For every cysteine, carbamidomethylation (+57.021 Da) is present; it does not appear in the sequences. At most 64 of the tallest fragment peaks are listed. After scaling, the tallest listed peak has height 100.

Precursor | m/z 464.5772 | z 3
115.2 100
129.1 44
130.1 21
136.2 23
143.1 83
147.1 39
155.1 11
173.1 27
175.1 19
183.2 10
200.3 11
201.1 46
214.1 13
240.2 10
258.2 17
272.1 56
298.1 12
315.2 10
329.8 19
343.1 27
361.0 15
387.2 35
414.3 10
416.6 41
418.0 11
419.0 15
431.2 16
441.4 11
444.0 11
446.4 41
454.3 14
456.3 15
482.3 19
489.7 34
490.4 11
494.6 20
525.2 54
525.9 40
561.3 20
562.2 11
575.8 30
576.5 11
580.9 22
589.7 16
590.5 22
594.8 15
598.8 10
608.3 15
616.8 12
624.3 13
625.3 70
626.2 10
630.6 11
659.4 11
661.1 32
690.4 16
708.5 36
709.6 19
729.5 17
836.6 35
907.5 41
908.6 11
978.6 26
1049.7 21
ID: AAAEAAAKFDGIEK
Confidence in the match: 99%
PTMs: none | Chemical formula: C61H98N16O21 | Theoretical neutral mass: 1390.7092 Da | Mass error: +0.4 ppm | Explained intensity: 55% | Bonds covered: 11 of 13 | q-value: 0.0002 | Precursor neutral mass: 1390.710 Da
Assignments: a2 (115.2), y1-H2O (129.1), b2 (143.1), y1 (147.1), b3 (214.1), y2-H2O (258.2), a4 (315.2), b5 (414.3), b9^2 (416.6), y7^2 (419.0), y4 (446.4), y8^2 (454.3), y9^2 (489.7), y10^2 (525.2), y5 (561.3), y11^2 (589.7), y12^2 (625.3), y13^2 (661.1), y6-H2O (690.4), y6 (708.5), y6 isotope (709.6), y7 (836.6), y8 (907.5), y8 isotope (908.6), y9 (978.6), y10 (1049.7)

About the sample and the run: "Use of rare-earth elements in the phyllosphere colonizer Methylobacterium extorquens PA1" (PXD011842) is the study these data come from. The sample analysed here came from Methylorubrum extorquens PA1. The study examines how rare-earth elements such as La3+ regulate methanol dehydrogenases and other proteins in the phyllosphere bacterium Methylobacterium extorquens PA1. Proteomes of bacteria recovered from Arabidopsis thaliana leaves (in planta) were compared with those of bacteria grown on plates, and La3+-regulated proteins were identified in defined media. The sample: strain: PA1; material: bacterial cells. Digestion was done with trypsin. Acquired on Orbitrap Fusion with HCD. MS2 resolution: low (0.5 m/z tolerance).